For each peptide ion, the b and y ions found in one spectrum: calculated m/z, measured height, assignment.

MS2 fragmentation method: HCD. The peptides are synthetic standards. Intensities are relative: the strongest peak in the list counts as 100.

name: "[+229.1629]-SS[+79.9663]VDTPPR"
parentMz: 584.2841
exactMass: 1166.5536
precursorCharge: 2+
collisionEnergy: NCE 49
mz_values: [175.119,272.172,317.202,369.224,470.272,484.201,585.299,684.367,698.296]
intensity_values: [54.0,20.0,21.0,47.0,100.0,2.0,2.0,6.0,4.0]
ion: ["y1","y2","b1","y3","y4","b2","y5","y6","b4"]

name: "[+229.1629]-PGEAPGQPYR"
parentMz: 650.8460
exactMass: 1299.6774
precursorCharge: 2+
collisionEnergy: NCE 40
mz_values: [175.119,338.182,384.244,435.235,513.287,563.294,584.324,620.315,681.377,717.368,738.398,788.405,866.457,917.448,974.469]
intensity_values: [98.0,6.0,14.0,29.0,85.0,4.0,100.0,6.0,3.0,45.0,28.0,64.0,50.0,5.0,14.0]
ion: ["y1","y2","b2","y3","b3","y4","b4","y5","b5","y6","b6","y7","b7","y8","y9"]

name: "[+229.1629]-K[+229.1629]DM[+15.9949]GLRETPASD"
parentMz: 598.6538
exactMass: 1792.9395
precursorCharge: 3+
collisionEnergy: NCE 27
mz_values: [134.045,221.077,294.218,351.731,389.167,425.249,490.214,652.873,703.397,787.442,830.958,1092.499]
intensity_values: [9.0,31.0,4.0,100.0,18.0,3.0,4.0,8.0,11.0,32.0,10.0,16.0]
ion: ["y1","y2","b1++","b2++","y4","b3++","y5","b7++","b8++","b10++","b11++","y10"]

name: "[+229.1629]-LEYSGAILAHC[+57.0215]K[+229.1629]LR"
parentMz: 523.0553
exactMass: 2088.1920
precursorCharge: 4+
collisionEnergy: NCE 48
mz_values: [175.119,288.203,314.855,323.234,338.534,343.254,403.249,471.779,472.297,507.297,563.839,620.381,635.360,645.461,655.900,684.411,722.392,779.414,805.492,850.451,942.550,963.535,1013.588]
intensity_values: [20.0,3.0,5.0,2.0,1.0,44.0,9.0,18.0,100.0,30.0,26.0,6.0,21.0,2.0,2.0,2.0,13.0,30.0,5.0,12.0,3.0,1.0,3.0]
ion: ["y1","y2","y5+++","y3++","y6+++","b1","y4++","y5++","b2","y6++","y7++","y8++","b3","y3","y9++","y10++","b4","b5","y4","b6","y5","b7","y6"]

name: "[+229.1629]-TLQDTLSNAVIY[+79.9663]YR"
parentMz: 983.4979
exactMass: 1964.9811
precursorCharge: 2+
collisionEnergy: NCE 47
mz_values: [175.119,331.218,338.182,444.302,572.361,581.212,687.387,694.296,788.435,793.364,864.402,901.519,988.551,1065.476,1102.594,1173.631,1178.561,1279.608]
intensity_values: [85.0,100.0,19.0,33.0,24.0,12.0,63.0,8.0,28.0,4.0,7.0,9.0,6.0,4.0,8.0,4.0,2.0,2.0]
ion: ["y1","b1","y2","b2","b3","y3","b4","y4","b5","y5","y6","b6","b7","y8","b8","b9","y9","y10"]

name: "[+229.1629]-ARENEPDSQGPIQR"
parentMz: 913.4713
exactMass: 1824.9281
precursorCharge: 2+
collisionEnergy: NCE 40
mz_values: [175.119,301.207,303.178,457.308,513.314,521.262,564.778,570.336,586.351,628.807,657.318,698.394,700.394,705.844,762.386,763.371,785.426,826.416,829.437,900.453,926.489,997.506,1041.516,1126.549,1128.548,1240.592,1256.607,1313.628,1369.634,1523.765,1651.824]
intensity_values: [36.0,7.0,7.0,8.0,8.0,17.0,3.0,13.0,7.0,6.0,22.0,4.0,9.0,8.0,6.0,3.0,100.0,6.0,22.0,1.0,3.0,34.0,57.0,5.0,6.0,9.0,7.0,11.0,6.0,2.0,6.0]
ion: ["y1","b1","y2","b2","y4","b7++","b8++","y5","b3","b9++","b10++","y6","b4","b11++","b12++","y13++","y7","b13++","b5","y8","b6","y9","b7","y10","b8","y11","b9","b10","y12","b12","b13"]